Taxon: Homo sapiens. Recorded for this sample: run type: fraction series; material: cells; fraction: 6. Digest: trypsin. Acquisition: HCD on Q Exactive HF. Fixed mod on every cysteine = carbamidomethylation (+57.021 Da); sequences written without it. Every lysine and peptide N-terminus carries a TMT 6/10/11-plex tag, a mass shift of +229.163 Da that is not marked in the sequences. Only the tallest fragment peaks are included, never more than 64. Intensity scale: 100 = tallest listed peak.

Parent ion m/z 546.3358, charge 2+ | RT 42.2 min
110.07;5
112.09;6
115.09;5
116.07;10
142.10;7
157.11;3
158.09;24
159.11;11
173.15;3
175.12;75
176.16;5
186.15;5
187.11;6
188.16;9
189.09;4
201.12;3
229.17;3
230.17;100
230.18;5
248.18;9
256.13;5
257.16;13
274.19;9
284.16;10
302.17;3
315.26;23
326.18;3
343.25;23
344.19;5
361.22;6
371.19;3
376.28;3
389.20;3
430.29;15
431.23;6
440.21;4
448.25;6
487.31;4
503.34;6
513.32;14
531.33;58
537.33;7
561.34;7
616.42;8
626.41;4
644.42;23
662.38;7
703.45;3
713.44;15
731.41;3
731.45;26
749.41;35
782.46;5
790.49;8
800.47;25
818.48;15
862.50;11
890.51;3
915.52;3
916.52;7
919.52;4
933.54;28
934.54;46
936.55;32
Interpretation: ISTISSVR
Conf.: 0.99
Modified residues: only the fixed ones | Elemental formula: C44[13C]4H87N12[15N]O15 | Monoisotopic mass: 1090.6549 Da | Explained intensity: 73% | Cleavages seen: 7 of 7 | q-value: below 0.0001 | Protein: Desmoplakin (DSP, P15924) | Protein positions: 2593-2600 | Organism: Homo sapiens | Neutral mass: 1090.657 Da | Order taken from the database: none
Fragment assignments:
110.07;5 = n/a
112.09;6 = imm(R-NH3)
115.09;5 = n/a
116.07;10 = n/a
142.10;7 = n/a
157.11;3 = y1-H2O
158.09;24 = y1-NH3
159.11;11 = int. SV-CO
173.15;3 = n/a
175.12;75 = y1
176.16;5 = n/a
186.15;5 = n/a
187.11;6 = int. SV
188.16;9 = n/a
189.09;4 = int. ST
201.12;3 = int. IS
229.17;3 = n/a
230.17;100 = intact tag
230.18;5 = n/a
248.18;9 = n/a
256.13;5 = n/a
257.16;13 = y2-NH3
274.19;9 = y2
284.16;10 = int. STI-H2O
302.17;3 = int. STI
315.26;23 = a1
326.18;3 = n/a
343.25;23 = b1
344.19;5 = y3-NH3
361.22;6 = y3
371.19;3 = n/a
376.28;3 = n/a
389.20;3 = int. STIS
430.29;15 = b2
431.23;6 = y4-NH3
440.21;4 = n/a
448.25;6 = y4
487.31;4 = n/a
503.34;6 = a3
513.32;14 = b3-H2O
531.33;58 = b3
537.33;7 = precursor-H2O++
561.34;7 = y5
616.42;8 = a4
626.41;4 = b4-H2O
644.42;23 = b4
662.38;7 = y6
703.45;3 = a5
713.44;15 = b5-H2O
731.41;3 = y7-H2O
731.45;26 = b5
749.41;35 = y7
782.46;5 = n/a
790.49;8 = a6
800.47;25 = b6-H2O
818.48;15 = b6
862.50;11 = n/a
890.51;3 = n/a
915.52;3 = n/a
916.52;7 = n/a
919.52;4 = n/a
933.54;28 = n/a
934.54;46 = n/a
936.55;32 = n/a